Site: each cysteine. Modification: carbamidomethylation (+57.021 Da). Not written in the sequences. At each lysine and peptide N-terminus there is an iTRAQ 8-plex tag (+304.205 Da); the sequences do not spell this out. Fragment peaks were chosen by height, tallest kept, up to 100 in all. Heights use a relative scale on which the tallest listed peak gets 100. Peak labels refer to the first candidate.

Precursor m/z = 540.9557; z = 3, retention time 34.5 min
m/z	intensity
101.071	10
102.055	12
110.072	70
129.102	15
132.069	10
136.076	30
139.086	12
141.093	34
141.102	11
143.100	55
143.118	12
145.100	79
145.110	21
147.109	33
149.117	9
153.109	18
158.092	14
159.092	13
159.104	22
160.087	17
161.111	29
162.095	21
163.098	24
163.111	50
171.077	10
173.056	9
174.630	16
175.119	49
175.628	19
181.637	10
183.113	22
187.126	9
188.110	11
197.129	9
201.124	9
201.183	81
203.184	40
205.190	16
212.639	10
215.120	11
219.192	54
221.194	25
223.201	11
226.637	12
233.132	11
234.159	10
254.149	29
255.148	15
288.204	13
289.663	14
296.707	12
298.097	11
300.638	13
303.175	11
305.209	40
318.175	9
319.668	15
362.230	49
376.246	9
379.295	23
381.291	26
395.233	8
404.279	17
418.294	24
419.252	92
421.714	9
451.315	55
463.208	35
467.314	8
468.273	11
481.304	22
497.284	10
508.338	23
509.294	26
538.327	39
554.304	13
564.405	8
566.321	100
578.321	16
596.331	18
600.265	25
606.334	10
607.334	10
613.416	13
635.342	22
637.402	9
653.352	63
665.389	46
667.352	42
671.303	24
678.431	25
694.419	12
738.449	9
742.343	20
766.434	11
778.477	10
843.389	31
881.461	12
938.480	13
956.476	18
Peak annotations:
y1 +R	175.12
y3 +AG	303.18
y4 +C	463.21
y5 +H	600.27
y5++	300.64
y6 +A	671.30
y7 +A	742.34
y8 +T	843.39
y9 +L	956.48
b1 +N	419.25
b2 +F	566.32
b3 +V	665.39
b4 +L	778.48
y1-NH3	158.09
a2	538.33
a3	637.40
H immonium	110.07
Peptide call: NFVLTAAHCAGR, probability 0.99
PTMs: only the fixed ones
Molecular formula: C63[13C]7H113N22[15N]O19S
Theoretical neutral mass: 1619.8509 Da
Precursor error: -3.5 ppm
Neutral mass: 1619.845 Da
Order taken from the database: A10-G11

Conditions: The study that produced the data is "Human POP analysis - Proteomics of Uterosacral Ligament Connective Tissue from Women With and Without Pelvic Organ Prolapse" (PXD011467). The analysed material came from Homo sapiens. Sample conditions: material: uterosacral ligament connective tissue. The proteins underwent trypsin digestion. Measurements were performed with Q Exactive as the instrument.